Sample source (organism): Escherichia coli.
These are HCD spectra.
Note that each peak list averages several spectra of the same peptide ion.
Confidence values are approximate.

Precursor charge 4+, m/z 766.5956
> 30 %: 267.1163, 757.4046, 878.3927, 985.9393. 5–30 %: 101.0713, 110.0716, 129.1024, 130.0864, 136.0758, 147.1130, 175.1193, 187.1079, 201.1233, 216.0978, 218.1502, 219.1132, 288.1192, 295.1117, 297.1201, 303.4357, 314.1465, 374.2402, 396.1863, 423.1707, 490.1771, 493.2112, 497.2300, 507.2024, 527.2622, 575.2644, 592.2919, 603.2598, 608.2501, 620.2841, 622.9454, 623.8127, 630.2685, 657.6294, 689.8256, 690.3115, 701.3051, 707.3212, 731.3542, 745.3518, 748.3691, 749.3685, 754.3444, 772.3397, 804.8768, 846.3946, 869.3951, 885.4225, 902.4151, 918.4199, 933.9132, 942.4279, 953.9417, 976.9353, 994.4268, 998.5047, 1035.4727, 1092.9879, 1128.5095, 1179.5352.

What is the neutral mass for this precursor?
A neutral mass of 3062.353 Da follows from (m/z − 1.00728) × 4.

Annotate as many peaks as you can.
{"y_1 +K": 147.1130, "y_2 +A": 218.1502, "y_4 +C(+57.02)D": 493.2112, "y_5 +H": 630.2685, "y_6 +A": 701.3051, "y_7 +A": 772.3397, "y_8 +L": 885.4225, "y_9 +L": 998.5047, "y_12++ +DQH": 689.8256, "y_13++ +E": 754.3444, "y_14++ +T": 804.8768, "y_15++ +M(+15.99)": 878.3927, "y_16++ +Q": 942.4279, "y_17++ +S": 985.9393, "y_17+++": 657.6294, "y_18++ +V": 1035.4727, "y_19++ +D": 1092.9879, "y_20++ +A": 1128.5095, "b_2 +YM": 295.1117, "b_3 +Q": 423.1707, "b_5 +GQ": 608.2501, "b_6 +V": 707.3212, "b_9 +TAD": 994.4268, "y_1-H2O": 129.1024, "y_1-NH3": 130.0864, "y_2-NH3": 201.1233, "y_13-H2O++": 745.3518, "y_15-CH4SO++": 846.3946, "y_15-H2O++": 869.3951, "y_16-NH3++": 933.9132, "y_17-CH4SO++": 953.9417, "y_17-H2O++": 976.9353, "a_2": 267.1163, "internal-VS": 187.1079, "internal-SQ": 216.0978, "internal-TAD": 288.1192, "internal-QGQ": 314.1465, "imm Q": 101.0713, "imm H": 110.0716, "imm Y": 136.0758}

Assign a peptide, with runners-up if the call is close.
YMQGQVTADVSQM(+15.99)TEDQHLLAAHC(+57.02)DAK
P(correct): 0.99
Alternative assignments: none close

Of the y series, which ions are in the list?
y1, y2, y4, y5, y6, y7, y8, y9, y12, y13, y14, y15, y16, y17, y18, y19 and y20.

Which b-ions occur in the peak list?
b2, b3, b5, b6 and b9.

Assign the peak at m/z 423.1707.
The ion b_3 accounts for m/z 423.1707: the first 3 residues (YMQ), charge 1+.